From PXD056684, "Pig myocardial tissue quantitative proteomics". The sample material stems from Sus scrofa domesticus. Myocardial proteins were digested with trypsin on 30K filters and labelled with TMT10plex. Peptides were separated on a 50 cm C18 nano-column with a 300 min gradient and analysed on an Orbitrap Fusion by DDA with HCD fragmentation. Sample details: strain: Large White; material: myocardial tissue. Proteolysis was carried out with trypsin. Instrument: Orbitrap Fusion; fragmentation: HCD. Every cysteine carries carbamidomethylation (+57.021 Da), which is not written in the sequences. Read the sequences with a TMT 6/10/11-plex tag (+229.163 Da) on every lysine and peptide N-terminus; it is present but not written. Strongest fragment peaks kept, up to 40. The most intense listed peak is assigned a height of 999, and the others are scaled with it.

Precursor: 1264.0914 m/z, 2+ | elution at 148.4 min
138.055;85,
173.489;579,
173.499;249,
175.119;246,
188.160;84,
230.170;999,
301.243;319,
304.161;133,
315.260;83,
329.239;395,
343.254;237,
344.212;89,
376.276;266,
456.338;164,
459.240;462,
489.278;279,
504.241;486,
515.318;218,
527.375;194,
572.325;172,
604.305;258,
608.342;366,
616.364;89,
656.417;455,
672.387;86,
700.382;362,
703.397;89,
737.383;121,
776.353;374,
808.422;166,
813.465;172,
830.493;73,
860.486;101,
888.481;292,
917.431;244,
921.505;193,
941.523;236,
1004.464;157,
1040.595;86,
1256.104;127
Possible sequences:
  VWTSGQVEEYDLDGDDINSR	confident, 99%
Mods: only the fixed ones
Elemental formula: C105[13C]4H164N27[15N]O41
Monoisotopic mass: 2526.1713 Da
Mass error: -1.2 ppm
Bond coverage: 10 of 19
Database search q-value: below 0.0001
Observed mass: 2526.168 Da
Residues the ladder does not order: G5-Q6, V7-D11, L12-D13, G14-D15, I17-S19
Identified fragments: 175.119 y1, 230.170 cleaved tag, 301.243 a1, 329.239 b1, 489.278 y4, 515.318 b2, 604.305 y5, 616.364 b3, 703.397 b4, 776.353 y7, 860.486 a6, 888.481 b6, 1004.464 y9
Probably co-isolated: NDLQLQVQAEQDNLADAEER/2 at m/z 1264.62, with 304.161 y2, 459.240 b2, 504.241 y4, 572.325 b3, 700.382 b4, 813.465 b5, 917.431 y8, 941.523 b6, 1040.595 b7